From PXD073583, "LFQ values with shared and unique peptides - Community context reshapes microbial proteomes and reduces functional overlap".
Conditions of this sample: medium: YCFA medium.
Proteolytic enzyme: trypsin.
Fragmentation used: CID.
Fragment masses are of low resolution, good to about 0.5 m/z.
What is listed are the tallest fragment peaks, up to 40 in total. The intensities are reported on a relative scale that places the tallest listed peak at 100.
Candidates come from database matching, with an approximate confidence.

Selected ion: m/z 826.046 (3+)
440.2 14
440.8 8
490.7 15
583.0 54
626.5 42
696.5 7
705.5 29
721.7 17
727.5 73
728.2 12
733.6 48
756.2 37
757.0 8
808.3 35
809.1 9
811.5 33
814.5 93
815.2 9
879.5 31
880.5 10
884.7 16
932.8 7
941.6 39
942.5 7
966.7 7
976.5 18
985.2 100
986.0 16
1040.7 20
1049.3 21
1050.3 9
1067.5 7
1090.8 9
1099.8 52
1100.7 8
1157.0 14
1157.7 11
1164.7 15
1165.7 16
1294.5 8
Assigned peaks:
y8 2+ 440.2
y9 2+ 490.7
y11 2+ 583.0
y12 2+ 626.5
y14 2+ or b13 2+ 705.5
y21 3+ 733.6
y15 2+ 756.2
y8 879.5
y8 isotope 880.5
y17 2+ 884.7
y18 2+ 941.6
y19 2+ 985.2
y20 2+ or b9-H2O 1049.3
y21 2+ 1099.8
y11 1164.7
b22 2+ 1165.7
b12-H2O 1294.5
Potential peptides:
1) YDTQSNEQTGTSPSTPGQHELAK: confident, 99%
Chemical formula: C102H158N30O42 | Matched intensity: 56% | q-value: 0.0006 | From protein: Peptidase T (pepT, A0A1M5WM94) | Residues: 344-366 | Stretches of unproven order: Y1-D2, T3-Q4, E7-Q8, T9-T11, P13-S14, P16-A22